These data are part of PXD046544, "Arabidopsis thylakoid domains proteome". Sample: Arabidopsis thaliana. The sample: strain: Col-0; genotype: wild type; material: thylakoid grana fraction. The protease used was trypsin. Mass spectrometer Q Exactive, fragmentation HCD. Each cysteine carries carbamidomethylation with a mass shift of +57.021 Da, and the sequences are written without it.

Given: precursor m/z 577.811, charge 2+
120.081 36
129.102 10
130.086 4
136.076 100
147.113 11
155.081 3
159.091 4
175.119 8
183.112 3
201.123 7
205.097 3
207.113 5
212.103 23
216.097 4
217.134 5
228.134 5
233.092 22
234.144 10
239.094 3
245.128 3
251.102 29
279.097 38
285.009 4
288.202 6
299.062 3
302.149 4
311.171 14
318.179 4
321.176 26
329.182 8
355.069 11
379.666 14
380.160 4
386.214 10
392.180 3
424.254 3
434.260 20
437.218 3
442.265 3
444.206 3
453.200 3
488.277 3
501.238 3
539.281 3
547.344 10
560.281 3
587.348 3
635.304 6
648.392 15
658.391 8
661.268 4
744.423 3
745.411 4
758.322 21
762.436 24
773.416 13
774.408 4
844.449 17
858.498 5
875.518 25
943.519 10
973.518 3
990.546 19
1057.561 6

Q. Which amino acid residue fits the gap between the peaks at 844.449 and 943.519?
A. The step is 99.070; valine (V) has residue mass 99.068 and matches it.

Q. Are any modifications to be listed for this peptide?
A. No reportable modification.

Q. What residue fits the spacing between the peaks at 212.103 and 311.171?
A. The gap equals 99.068 and corresponds to valine (V), which has a residue mass of 99.068.

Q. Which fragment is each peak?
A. 175.119 (y1 +R), 288.202 (y2 +L), 488.277 (y4 +AE), 587.348 (y5 +V), 658.391 (y6 +A), 773.416 (y7 +D), 844.449 (y8 +A), 943.519 (y9 +V), 1057.561 (y10 +N), 212.103 (b2 +PN), 311.171 (b3 +V)

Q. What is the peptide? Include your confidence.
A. PNVADAVAELR
Confidence: almost certain
Other contenders: none found
Likely also present: YDLNTIISSK (2+), giving 147.113 (y1), 234.144 (y2), 279.097 (b2), 321.176 (y3), 392.180 (b3), 434.260 (y4), 547.344 (y5), 648.392 (y6), 762.436 (y7), 875.518 (y8), 990.546 (y9)